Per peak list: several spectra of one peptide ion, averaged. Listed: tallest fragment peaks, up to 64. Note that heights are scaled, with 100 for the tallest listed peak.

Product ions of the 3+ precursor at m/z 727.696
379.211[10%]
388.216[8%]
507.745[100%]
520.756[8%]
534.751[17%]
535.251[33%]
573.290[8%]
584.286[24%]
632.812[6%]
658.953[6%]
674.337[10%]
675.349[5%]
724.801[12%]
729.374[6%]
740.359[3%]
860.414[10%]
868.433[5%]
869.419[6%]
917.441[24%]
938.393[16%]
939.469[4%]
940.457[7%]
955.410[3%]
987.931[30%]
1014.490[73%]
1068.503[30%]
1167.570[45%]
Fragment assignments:
388.216 y4
573.290 y6
674.337 y7
860.414 y8
917.441 y9
1014.490 y10
507.745 y10++
740.359 b7
868.433 b8
939.469 b9
1068.503 b10
534.751 b10++
1167.570 b11
584.286 b11++
632.812 b12++
675.349 y7 isotope
ID: IGVGEHFQAEVPGWTGQPSGK
Estimated probability: 99%
Modifications: none; Chemical formula: C98H145N27O30; Monoisotopic mass: 2180.0651 Da; Bonds covered: 10 of 20

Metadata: Sample species: Zea mays. How were the ions fragmented? By CID.